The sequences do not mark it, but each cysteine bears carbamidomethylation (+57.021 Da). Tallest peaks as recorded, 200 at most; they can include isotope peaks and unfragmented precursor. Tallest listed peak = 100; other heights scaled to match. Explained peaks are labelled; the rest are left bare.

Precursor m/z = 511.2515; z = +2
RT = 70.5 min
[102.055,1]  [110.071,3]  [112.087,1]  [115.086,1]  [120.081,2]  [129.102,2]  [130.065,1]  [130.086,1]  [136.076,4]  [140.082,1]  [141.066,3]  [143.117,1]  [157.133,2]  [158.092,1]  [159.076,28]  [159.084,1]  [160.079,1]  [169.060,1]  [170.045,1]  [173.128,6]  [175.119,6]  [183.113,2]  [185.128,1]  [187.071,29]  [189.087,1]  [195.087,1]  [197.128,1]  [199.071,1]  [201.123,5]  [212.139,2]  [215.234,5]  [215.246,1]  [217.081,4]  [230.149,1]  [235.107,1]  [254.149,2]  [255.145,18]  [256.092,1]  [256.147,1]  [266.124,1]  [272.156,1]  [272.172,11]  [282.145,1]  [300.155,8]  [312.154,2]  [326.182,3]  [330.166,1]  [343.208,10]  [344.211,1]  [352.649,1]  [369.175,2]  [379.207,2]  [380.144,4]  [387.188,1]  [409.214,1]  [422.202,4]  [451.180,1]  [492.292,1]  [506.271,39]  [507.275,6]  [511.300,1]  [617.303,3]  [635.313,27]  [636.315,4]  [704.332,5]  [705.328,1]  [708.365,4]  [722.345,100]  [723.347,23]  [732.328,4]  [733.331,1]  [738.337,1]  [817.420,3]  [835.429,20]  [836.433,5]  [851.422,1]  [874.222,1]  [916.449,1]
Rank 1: unknown

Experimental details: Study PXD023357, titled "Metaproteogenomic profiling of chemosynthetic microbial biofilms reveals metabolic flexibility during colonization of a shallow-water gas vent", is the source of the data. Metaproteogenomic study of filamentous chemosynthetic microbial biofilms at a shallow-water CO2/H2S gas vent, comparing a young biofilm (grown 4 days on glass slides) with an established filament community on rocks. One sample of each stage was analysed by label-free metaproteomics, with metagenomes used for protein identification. Recorded for this sample: organism: microbial mat metagenome (Epsilon- and Gammaproteobacteria); material: filamentous microbial biofilm; setting: shallow-water marine gas vent, about 3 m depth; extract: total protein, Laemmli buffer and urea, in-gel trypsin digest; method: label-free nanoLC-MS/MS, C18, Q Exactive HF, data-dependent acquisition. The protease used was trypsin.